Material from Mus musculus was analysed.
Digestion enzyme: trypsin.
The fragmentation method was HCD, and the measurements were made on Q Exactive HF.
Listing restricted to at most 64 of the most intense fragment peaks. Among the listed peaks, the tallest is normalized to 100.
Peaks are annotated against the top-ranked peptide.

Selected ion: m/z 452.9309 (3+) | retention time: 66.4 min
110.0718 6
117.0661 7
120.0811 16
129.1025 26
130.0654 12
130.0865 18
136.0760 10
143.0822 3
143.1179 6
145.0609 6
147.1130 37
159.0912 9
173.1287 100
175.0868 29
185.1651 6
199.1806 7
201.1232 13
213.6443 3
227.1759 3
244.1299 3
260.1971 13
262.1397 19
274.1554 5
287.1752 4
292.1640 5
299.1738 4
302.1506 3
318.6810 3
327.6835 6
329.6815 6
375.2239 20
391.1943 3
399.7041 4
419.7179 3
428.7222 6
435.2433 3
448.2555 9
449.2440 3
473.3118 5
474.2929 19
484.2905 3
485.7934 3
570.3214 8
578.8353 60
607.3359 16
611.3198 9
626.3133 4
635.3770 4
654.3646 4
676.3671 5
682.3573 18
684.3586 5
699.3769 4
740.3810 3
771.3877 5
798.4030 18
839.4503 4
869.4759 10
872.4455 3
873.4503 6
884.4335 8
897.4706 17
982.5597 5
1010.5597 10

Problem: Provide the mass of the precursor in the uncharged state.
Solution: Evaluating 3 × (m/z − 1.00728) gives 1355.771 Da.

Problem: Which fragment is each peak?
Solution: 147.1130 (y1 +K); 260.1971 (y2 +L); 473.3118 (y4 +NV); 485.7934 (y9(2+)); 578.8353 (y10(2+) +W); 635.3770 (y11(2+) +L); 201.1232 (b2 +SL); 771.3877 (b7); 129.1025 (y1-18); 130.0865 (y1-17); 570.3214 (y10-17(2+)); 173.1287 (a2); 159.0912 (immonium W)

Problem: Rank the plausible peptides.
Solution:
1. SLWRGNGINVLK (0.99)

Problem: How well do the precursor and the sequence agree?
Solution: We calculate m/z 452.9297, so the error is +2.6 ppm.

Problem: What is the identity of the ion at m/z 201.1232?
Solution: m/z 201.1232 is assigned as b2, that is, the first 2 residues (SL), charge 1+.

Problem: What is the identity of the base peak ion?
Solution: m/z 173.1287 represents a2, namely the first 2 residues (SL), charge 1+, minus CO.

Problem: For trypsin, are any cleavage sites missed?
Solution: Yes; the enzyme missed 1, after R4.